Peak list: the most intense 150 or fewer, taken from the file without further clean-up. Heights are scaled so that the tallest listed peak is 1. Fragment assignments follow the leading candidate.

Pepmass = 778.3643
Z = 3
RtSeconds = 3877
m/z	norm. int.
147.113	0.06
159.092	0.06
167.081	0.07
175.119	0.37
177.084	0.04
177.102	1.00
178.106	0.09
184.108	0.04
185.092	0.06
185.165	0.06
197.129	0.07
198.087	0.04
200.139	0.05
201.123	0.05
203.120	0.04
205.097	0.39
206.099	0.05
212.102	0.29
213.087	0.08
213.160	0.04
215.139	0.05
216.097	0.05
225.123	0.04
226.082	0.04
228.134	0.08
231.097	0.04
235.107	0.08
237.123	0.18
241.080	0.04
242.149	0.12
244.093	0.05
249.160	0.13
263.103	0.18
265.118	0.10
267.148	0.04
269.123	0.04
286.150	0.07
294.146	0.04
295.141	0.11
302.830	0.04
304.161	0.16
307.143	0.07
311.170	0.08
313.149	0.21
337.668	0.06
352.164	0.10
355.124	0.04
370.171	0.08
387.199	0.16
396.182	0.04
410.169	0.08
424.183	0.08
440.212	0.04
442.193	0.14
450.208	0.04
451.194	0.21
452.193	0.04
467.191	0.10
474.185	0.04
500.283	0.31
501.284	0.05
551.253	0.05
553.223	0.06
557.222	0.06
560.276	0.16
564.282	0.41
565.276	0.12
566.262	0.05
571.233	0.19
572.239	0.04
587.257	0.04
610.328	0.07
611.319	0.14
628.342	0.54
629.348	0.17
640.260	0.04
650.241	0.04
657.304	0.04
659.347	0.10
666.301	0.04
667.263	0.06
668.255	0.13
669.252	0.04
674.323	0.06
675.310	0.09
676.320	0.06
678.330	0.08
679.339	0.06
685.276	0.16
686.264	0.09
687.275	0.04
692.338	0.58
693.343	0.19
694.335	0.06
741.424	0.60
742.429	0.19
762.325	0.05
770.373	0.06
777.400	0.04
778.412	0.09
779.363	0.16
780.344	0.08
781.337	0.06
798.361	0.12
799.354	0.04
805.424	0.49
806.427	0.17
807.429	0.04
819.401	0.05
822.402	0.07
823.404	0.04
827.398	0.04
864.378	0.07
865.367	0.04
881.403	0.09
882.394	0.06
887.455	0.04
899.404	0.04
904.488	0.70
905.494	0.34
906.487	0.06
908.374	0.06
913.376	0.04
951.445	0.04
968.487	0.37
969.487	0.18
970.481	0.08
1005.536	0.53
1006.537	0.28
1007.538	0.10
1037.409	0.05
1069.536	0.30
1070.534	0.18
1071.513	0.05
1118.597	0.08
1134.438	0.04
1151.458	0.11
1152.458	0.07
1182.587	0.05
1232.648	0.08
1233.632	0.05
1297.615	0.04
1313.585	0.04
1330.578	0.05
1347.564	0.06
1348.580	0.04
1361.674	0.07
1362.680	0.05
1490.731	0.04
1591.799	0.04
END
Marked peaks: y1+ 175.119 | a2+ 177.102 | a2+ 13C 178.106 | b2+ 205.097 | b2+ 13C 206.099 | y2-H2O+ 286.150 | internal-PNT-H2O 295.141 | y2+ 304.161 | internal-PNT 313.149 | y5-H2O++ 337.668 | b3+ 352.164 | y3-CH4SO+ 387.199 | internal-FFD 410.169 | internal-PNTE 442.193 | y3+ 451.194 | y3+ 13C 452.193 | b4+ 467.191 | internal-NTEE 474.185 | y4-CH4SO+ 500.283 | y4-CH4SO+ 13C 501.284 | y4+ 564.282 | internal-PNTEE 571.233 | internal-PNTEE 13C 572.239 | y5-CH4SO+ 628.342 | y5-CH4SO+ 13C 629.348 | y5-H2O+ 674.323 | y5-NH3+ 675.310 | internal-PNTEEN 685.276 | y5+ 692.338 | y5+ 13C 693.343 | y6-CH4SO+ 741.424 | y6-CH4SO+ 13C 742.429 | y6+ 805.424 | y6+ 13C 806.427 | y6+ 13C2 807.429 | y13-H2O++ 819.401 | y7-CH4SO+ 904.488 | y7-CH4SO+ 13C 905.494 | b8+ 908.374 | y7-NH3+ 951.445 | y7+ 968.487 | y7+ 13C 969.487 | y8-CH4SO+ 1005.536 | y8-CH4SO+ 13C 1006.537 | y8-CH4SO+ 13C2 1007.538 | b9+ 1037.409 | y8+ 1069.536 | y8+ 13C 1070.534 | b10-NH3+ 1134.438 | b10+ 1151.458 | b10+ 13C 1152.458 | b12-H2O+ 1347.564 | y13-CH4SO+ 1591.799
Ranked matches:
1) GFFDPNTEENLTYLQLM[Oxidation]ER, probability 0.99
PTMs: oxidation on M17
Theoretical neutral mass: 2332.0682 Da
Error: +1.2 ppm
Bond coverage: 14 of 18
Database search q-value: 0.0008
Source protein: Plectin (PLEC, Q15149)
Position in protein: 4226-4244
Organism: Homo sapiens
Precursor neutral mass: 2332.071 Da
Stretches of unproven order: G1-F2, P5-E8

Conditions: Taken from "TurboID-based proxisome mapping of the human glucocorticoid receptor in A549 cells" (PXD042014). Sample species: Homo sapiens. Experimental condition: strain: A549; material: cells; extract: streptavidin pull-down of biotinylated proteins. Digestion was done with trypsin. Which instrument and fragmentation? Q Exactive HF and HCD.